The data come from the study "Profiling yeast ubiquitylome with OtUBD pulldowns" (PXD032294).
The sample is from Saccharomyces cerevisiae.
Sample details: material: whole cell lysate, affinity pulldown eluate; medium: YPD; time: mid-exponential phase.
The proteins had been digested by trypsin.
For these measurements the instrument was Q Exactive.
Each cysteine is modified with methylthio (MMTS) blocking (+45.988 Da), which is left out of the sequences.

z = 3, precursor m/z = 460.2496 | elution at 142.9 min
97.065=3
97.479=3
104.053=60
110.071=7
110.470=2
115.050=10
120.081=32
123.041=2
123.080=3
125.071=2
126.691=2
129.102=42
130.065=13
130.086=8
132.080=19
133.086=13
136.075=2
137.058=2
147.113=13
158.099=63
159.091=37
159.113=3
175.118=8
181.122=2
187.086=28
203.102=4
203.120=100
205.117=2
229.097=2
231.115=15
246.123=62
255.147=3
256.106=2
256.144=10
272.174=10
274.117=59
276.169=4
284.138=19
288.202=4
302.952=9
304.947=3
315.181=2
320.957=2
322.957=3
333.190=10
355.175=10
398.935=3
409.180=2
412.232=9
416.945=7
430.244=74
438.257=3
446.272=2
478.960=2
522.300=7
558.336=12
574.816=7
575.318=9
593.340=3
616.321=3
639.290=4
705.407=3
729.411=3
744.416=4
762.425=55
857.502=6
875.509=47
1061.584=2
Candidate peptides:
1. MVSWLGFKPWK, near certain
Elemental formula: C69H99N15O13S | Mass error: +0.2 ppm | Backbone bonds with an ion: 9 of 10 | Residues whose order the peaks leave open: M1-V2
Ions assigned:
203.120: a2
430.244: y3
246.123: internal SW-CO
104.053: M immonium
274.117: internal SW
762.425: y6
875.509: y7
129.102: y1-H2O
159.091: W immonium
120.081: F immonium
284.138: internal PW
231.115: b2
147.113: y1
558.336: y4
256.144: internal PW-CO
333.190: y2
412.232: y3-H2O
575.318: y9++ M+1
130.086: y1-NH3
574.816: y9++
276.169: internal FK
705.407: y5
438.257: y7++
1061.584: y8
256.106: internal SW-H2O
446.272: internal LGFK
315.181: y2-H2O